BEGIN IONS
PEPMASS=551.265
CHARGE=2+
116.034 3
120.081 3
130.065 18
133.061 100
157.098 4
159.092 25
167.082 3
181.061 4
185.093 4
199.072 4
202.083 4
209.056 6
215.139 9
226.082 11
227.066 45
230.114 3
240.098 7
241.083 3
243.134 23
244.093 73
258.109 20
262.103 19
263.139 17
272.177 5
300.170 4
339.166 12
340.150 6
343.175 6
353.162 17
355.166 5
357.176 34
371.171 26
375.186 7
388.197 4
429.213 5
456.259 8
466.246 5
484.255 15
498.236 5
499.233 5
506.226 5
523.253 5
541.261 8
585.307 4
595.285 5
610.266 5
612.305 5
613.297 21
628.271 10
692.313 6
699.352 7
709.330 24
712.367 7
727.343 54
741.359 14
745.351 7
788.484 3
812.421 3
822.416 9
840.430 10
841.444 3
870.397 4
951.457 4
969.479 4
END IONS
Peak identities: 133.061 y(1) +N; 262.103 y(2) +E; 375.186 y(3) +L; 745.351 y(6) +PSW; 258.109 b(2) +QE; 357.176 b(3) +V; 541.261 b(5) +PS; 727.343 b(6) +W; 840.430 b(7) +L; 116.034 y(1)-NH3; 244.093 y(2)-H2O; 240.098 b(2)-H2O; 241.083 b(2)-NH3; 339.166 b(3)-H2O; 340.150 b(3)-NH3; 523.253 b(5)-H2O; 709.330 b(6)-H2O; 822.416 b(7)-H2O; 951.457 b(8)-H2O; 230.114 a(2); 157.098 internal PS-CO; 167.082 internal PS-H2O; 185.093 internal PS; 215.139 internal LE-CO; 243.134 internal LE; 272.177 internal WL-CO; 300.170 internal WL; 353.162 internal PSW-H2O; 371.171 internal PSW; 429.213 internal WLE; 484.255 internal PSWL; 613.297 internal PSWLE; 159.092 immonium W
Top candidate: QEVPSWLEN (confident, 99%)
Modifications: none
Share of listed intensity explained: 71%
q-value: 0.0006

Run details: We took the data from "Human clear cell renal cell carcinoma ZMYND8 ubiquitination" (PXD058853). The sample was taken from Homo sapiens. The sample: strain: HEK293T; material: cell lysate immunoprecipitate; genotype: overexpression of tagged ZMYND8, ubiquitin and SPOP. Enzyme used for proteolysis: trypsin. Mass spectrometer: LTQ Orbitrap Elite. The software merged each recognised isotope cluster into one peak at charge 1.